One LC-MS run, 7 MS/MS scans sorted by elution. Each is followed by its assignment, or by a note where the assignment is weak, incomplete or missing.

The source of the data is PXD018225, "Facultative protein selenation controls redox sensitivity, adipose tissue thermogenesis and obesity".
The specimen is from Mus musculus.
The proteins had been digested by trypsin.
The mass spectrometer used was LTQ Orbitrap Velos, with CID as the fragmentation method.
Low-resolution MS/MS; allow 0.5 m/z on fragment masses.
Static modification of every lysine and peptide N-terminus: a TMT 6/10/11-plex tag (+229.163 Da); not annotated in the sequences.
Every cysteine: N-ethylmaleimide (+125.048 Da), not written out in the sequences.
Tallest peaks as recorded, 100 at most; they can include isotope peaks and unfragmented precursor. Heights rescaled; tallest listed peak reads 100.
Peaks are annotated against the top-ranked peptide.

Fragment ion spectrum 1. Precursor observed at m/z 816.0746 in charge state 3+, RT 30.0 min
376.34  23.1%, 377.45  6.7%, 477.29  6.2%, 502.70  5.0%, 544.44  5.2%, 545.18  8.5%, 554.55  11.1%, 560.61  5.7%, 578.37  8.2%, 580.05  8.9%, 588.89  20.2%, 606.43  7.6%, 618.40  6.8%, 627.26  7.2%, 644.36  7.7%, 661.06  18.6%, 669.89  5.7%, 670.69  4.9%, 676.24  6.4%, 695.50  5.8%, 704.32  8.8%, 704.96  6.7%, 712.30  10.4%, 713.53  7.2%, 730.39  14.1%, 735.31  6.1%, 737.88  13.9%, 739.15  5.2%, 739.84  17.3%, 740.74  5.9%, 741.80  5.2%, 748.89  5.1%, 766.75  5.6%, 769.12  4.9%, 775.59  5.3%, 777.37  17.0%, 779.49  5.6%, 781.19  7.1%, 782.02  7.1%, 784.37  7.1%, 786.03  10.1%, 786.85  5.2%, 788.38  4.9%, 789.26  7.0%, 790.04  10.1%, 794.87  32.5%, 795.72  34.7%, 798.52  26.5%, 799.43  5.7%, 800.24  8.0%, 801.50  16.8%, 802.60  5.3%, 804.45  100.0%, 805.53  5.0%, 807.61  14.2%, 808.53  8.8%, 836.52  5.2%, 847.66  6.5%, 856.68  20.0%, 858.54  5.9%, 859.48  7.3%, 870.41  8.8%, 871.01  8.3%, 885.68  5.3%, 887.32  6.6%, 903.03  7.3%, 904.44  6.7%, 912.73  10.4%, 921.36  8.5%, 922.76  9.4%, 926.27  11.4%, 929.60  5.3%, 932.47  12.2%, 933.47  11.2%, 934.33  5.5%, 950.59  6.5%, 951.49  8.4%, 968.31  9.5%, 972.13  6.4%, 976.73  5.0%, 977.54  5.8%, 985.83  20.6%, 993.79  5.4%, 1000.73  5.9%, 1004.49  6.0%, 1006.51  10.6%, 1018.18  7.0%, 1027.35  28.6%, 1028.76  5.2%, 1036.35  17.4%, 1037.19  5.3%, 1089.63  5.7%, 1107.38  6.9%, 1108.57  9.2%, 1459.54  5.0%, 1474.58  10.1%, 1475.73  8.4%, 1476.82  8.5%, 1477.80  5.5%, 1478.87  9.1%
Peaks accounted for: 794.87 y13++, 376.34 y1, 985.83 b17++, 588.89 b9-H2O++, 856.68 b15++, 661.06 b11-H2O++, 1036.35 b18++, 739.84 b13-H2O++, 730.39 b5, 932.47 y6-H2O, 1006.51 b7, 1108.57 y8, 704.32 b12-H2O++, 921.36 b16++, 606.43 y3, 859.48 b6, 377.45 y1 isotope, 950.59 y6, 477.29 y2, 735.31 y4, 1004.49 y7-NH3, 1089.63 b8-H2O, 836.52 y5, 748.89 b13++
Peptide: SENGLEFTSSGSANTET(fo)TK
Estimated confidence: likely
Other candidates: SENGLEFTSSGSANT(fo)ETTK [long shot]; SENGLEFTSSGSANTETT(fo)K [long shot]

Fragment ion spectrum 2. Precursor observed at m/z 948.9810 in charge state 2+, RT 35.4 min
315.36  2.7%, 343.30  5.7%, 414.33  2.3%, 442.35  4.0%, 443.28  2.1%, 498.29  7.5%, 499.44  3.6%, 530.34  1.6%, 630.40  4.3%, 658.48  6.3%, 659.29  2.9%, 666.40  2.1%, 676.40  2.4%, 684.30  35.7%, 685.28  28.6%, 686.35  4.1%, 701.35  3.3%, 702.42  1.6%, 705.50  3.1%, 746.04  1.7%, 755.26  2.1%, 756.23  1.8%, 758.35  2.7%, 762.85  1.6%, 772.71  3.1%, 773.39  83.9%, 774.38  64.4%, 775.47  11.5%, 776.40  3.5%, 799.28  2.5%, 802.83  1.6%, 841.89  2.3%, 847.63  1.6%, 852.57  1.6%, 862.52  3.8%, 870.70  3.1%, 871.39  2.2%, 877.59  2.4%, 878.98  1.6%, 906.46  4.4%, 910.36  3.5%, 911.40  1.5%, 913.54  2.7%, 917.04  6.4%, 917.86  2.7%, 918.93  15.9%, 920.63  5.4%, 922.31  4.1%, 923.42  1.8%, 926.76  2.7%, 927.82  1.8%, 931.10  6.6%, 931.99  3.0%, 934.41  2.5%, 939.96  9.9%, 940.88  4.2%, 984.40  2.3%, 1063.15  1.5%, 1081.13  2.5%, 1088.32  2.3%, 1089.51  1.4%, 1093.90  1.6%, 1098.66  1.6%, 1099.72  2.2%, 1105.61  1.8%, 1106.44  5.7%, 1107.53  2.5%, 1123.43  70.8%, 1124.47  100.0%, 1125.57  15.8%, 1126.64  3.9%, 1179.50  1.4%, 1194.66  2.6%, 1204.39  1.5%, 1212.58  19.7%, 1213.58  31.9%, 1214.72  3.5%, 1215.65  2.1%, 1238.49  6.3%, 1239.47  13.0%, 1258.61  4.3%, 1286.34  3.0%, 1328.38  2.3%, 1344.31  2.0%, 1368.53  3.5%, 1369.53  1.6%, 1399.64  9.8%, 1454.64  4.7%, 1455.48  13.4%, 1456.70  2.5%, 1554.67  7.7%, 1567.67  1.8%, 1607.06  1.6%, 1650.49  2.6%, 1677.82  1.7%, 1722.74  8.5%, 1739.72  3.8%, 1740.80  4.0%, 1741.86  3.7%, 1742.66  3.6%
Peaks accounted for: 1124.47 y9, 773.39 b5, 684.30 y5, 1213.58 b9, 1125.57 y9 isotope, 1455.48 y12, 1239.47 y10, 939.96 precursor-H2O++, 1399.64 b11, 1722.74 b13, 1554.67 y13, 498.29 y3, 658.48 b4, 1106.44 y9-H2O, 343.30 b1, 630.40 a4, 442.35 b2, 1214.72 b9 isotope, 1368.53 y11, 659.29 b4 isotope, 315.36 a1, 799.28 y6, 414.33 a2, 1369.53 y11 isotope
Peptide: LVSEDPIN(deam)DGEWHR
Estimated confidence: likely
Other candidates: LVSEDPINDGEWHR picked at isotope +1 [long shot]

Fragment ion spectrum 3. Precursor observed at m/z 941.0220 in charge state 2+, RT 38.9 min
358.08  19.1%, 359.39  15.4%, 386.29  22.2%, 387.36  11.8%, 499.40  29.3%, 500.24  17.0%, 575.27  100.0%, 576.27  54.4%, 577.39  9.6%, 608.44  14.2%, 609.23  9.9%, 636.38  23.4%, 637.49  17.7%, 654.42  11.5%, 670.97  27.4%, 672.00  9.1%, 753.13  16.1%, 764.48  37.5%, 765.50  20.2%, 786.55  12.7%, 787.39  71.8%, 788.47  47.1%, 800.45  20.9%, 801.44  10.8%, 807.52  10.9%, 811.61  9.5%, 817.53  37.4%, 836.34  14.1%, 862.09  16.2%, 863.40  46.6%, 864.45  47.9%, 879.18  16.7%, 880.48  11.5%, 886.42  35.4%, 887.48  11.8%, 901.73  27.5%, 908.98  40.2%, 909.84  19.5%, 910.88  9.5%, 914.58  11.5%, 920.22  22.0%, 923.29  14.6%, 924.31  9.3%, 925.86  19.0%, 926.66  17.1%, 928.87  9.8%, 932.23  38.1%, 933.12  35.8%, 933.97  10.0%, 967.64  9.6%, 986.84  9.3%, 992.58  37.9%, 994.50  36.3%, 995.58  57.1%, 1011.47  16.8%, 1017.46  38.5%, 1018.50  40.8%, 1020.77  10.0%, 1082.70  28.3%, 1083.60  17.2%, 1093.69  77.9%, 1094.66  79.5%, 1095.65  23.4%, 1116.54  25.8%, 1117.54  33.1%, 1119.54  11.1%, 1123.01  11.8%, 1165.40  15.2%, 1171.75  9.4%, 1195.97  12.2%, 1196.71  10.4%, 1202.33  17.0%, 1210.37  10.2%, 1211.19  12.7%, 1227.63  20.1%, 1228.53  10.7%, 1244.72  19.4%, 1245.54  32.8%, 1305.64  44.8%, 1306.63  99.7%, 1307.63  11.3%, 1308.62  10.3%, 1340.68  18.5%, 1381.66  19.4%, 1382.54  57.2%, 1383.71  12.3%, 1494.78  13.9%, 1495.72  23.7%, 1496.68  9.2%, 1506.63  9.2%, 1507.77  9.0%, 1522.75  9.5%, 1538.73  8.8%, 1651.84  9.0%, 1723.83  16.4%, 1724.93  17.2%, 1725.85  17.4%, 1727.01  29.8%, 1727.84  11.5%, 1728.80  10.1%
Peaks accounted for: 575.27 y5, 1093.69 b8, 787.39 y7, 788.47 y7 isotope, 863.40 b6, 1305.64 b10, 1017.46 y9, 764.48 b5, 994.50 b7, 886.42 y8, 499.40 b3, 1116.54 y10, 636.38 b4, 386.29 b2, 765.50 b5 isotope, 1244.72 y11, 1381.66 y12, 608.44 a4, 1494.78 y13, 887.48 y8 isotope
Peptide: GVLHQVMVPDSEALR picked at isotope +1
Estimated confidence: near certain
Explained intensity: 31%

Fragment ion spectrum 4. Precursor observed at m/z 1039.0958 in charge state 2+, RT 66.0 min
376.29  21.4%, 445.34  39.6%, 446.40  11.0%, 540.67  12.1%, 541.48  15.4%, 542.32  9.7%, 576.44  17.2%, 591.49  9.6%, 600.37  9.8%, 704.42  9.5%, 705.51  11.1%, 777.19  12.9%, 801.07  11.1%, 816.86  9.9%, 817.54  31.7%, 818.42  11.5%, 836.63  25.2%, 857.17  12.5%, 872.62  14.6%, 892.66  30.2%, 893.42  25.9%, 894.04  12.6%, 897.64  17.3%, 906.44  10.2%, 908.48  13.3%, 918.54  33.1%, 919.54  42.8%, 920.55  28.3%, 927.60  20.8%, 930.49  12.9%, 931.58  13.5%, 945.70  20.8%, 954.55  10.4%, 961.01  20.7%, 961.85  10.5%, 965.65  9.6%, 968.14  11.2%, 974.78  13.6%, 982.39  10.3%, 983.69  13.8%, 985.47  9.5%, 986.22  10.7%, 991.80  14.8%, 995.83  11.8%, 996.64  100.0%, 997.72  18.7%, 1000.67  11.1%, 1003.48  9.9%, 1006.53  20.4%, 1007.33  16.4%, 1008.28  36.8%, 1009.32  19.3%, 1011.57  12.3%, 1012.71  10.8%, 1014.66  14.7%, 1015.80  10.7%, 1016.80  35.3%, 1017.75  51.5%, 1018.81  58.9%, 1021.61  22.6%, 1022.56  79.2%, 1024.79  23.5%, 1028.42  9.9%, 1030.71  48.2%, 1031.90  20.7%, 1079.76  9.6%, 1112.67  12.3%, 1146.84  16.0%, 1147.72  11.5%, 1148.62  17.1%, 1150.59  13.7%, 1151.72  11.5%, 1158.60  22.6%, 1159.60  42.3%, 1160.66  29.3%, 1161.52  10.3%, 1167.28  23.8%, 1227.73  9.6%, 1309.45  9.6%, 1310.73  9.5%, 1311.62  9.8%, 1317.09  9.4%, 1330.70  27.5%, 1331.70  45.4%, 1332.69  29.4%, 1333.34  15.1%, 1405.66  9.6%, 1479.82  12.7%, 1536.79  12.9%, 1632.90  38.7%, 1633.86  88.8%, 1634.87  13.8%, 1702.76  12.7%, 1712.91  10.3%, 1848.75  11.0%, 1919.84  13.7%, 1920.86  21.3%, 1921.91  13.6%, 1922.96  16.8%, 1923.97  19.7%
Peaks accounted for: 445.34 b2, 918.54 y6, 817.54 y5, 1158.60 b9, 376.29 y1, 1146.84 y8, 930.49 b7, 818.42 y5 isotope, 1147.72 y8 isotope, 446.40 b2 isotope, 704.42 y4
Peptide: SQPGPAYLDTLNTLK picked at isotope +1
Estimated confidence: toss-up

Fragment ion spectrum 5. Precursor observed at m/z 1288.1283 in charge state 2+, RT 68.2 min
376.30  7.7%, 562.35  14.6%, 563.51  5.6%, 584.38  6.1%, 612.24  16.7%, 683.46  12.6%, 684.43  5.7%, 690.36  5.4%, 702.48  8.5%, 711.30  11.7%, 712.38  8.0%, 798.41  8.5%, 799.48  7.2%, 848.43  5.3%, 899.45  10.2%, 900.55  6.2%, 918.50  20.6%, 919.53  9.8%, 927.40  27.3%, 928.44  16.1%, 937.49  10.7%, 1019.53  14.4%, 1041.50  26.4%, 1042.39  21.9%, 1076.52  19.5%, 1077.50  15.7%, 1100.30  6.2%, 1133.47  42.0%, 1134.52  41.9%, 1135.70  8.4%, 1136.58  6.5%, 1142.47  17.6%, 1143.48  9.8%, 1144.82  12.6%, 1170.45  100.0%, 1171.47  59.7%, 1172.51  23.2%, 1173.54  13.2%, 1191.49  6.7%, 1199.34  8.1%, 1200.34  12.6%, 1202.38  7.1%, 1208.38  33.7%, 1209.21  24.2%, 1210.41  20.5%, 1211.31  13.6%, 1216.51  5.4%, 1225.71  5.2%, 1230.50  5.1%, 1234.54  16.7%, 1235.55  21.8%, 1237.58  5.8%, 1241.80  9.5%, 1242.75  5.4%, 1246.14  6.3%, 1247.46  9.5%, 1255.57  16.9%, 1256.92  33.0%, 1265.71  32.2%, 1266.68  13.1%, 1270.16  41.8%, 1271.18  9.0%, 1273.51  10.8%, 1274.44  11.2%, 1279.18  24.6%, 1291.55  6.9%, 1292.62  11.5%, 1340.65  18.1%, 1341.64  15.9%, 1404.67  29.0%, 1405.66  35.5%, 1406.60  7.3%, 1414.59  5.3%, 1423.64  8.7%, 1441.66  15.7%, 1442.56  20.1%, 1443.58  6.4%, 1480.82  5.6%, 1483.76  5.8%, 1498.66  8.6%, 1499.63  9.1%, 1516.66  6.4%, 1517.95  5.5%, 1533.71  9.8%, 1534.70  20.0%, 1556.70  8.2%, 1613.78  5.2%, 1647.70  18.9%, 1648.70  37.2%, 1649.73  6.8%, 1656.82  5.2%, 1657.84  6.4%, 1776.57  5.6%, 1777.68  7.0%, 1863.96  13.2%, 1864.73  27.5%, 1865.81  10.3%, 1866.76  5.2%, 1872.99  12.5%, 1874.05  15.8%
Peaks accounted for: 1170.45 b8, 1171.47 b8 isotope, 1133.47 y7, 1404.67 y10, 927.40 b6, 1041.50 b7, 1042.39 b7 isotope, 918.50 y4, 1076.52 y6, 1647.70 y12, 1340.65 b10, 1142.47 a8, 1255.57 a9, 612.24 b3, 1234.54 y8, 928.44 b6 isotope, 1341.64 b10 isotope, 1077.50 y6 isotope, 1441.66 b11, 562.35 y2, 1019.53 y5, 1863.96 y14, 711.30 b4, 899.45 a6, 919.53 y4 isotope, 1533.71 y11, 1499.63 b12 isotope, 1423.64 b11-H2O, 1498.66 b12, 798.41 b5, 376.30 y1, 1291.55 y9, 1657.84 b14 isotope, 1516.66 y11-NH3, 584.38 a3, 563.51 y2 isotope, 690.36 y3, 1216.51 y8-H2O, 1656.82 b14
Peptide: GPCVSENEIGTGGTCQWK picked at isotope +1
Estimated confidence: near certain
Explained intensity: 46%

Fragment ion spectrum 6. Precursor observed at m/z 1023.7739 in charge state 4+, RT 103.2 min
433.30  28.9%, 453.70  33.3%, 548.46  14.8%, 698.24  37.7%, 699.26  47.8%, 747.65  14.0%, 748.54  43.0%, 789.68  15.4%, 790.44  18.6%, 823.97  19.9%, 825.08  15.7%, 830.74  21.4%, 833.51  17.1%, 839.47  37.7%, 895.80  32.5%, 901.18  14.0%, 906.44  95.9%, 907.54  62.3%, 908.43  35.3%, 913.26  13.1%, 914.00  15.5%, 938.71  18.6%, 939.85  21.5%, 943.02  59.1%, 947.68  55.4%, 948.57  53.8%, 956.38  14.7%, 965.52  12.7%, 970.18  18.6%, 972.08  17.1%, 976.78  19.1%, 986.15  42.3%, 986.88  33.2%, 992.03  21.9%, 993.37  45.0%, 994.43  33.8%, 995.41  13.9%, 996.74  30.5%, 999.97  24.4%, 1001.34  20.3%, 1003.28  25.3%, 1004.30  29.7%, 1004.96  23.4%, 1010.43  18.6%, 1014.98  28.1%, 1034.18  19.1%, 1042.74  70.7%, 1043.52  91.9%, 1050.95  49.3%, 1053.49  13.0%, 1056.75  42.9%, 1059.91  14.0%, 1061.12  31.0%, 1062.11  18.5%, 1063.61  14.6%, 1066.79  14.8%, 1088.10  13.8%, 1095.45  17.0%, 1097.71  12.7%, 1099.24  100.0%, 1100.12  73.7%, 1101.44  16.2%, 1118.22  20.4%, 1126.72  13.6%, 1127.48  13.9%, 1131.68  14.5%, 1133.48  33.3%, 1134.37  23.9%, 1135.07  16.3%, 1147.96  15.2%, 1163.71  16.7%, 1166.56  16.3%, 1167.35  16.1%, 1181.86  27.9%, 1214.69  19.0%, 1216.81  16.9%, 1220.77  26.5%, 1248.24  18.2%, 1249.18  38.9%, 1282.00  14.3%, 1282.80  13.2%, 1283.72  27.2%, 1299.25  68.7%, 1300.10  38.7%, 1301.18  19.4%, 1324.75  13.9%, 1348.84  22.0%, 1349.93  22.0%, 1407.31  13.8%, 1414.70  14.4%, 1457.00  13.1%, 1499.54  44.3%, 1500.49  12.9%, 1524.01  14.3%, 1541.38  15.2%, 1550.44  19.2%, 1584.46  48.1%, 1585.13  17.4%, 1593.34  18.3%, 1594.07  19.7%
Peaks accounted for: 1099.24 b15++, 906.44 y6, 1042.74 b14++, 907.54 y6 isotope, 943.02 b21+++, 947.68 y16++, 993.37 y7, 986.15 b13++, 698.24 b9++, 994.43 y7 isotope, 453.70 y6++, 1004.30 y17++, 433.30 y2, 1349.93 b20++, 1248.24 y20++, 548.46 y3
Peptide: NHIHSCFSDVTCFLLPHPGLQVATSPNFDGK picked at isotope +2
Estimated confidence: likely
Other candidates: N(deam)HIHSCFSDVTCFLLPHPGLQVATSPNFDGK picked at isotope +1 [long shot]; NHIHSCFSDVTCFLLPHPGLQVATSPN(deam)FDGK picked at isotope +1 [long shot]

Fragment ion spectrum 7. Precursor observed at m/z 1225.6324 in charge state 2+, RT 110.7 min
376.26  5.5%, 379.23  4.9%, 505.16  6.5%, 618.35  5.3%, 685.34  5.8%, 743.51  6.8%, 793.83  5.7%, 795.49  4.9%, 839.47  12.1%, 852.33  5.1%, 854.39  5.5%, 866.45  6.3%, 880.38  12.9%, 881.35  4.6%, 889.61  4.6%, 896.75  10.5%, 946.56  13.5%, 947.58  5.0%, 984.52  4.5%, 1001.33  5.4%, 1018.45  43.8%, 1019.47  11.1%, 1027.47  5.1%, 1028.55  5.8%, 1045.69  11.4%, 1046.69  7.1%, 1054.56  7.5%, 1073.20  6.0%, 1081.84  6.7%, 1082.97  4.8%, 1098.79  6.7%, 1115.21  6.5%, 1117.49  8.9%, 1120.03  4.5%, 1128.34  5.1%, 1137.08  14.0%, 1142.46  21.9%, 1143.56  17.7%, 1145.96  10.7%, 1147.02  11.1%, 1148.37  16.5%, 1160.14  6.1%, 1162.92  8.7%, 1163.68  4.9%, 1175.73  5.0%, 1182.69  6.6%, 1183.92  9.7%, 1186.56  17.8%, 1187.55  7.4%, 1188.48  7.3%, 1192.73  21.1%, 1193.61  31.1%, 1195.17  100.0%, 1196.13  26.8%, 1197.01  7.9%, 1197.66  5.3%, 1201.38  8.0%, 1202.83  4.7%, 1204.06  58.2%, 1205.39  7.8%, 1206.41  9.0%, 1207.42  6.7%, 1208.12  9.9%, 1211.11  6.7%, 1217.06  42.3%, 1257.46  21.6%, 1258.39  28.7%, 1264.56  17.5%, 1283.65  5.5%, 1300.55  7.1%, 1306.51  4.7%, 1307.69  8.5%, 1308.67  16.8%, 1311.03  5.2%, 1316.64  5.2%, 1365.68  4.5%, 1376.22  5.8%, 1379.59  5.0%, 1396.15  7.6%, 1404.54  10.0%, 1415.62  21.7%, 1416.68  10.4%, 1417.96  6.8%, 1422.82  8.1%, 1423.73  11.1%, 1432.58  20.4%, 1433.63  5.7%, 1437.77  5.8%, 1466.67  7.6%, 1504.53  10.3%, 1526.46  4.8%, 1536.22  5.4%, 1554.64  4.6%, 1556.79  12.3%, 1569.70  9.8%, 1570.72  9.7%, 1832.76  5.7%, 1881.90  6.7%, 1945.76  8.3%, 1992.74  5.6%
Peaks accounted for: 1217.06 precursor-NH3++, 1142.46 b7, 1257.46 b8, 1192.73 y8, 1143.56 b7 isotope, 946.56 y6, 880.38 b5, 1045.69 y7, 1404.54 b9, 1569.70 y11, 1570.72 y11 isotope, 1307.69 y9, 1422.82 y10, 1046.69 y7 isotope, 505.16 y2, 1028.55 y7-NH3, 376.26 y1, 618.35 y3, 852.33 a5, 1027.47 b6, 1175.73 y8-NH3, 947.58 y6 isotope, 881.35 b5 isotope
Peptide: EVGCHFDDFVTNLIEK picked at isotope +1
Estimated confidence: very likely
Explained intensity: 23%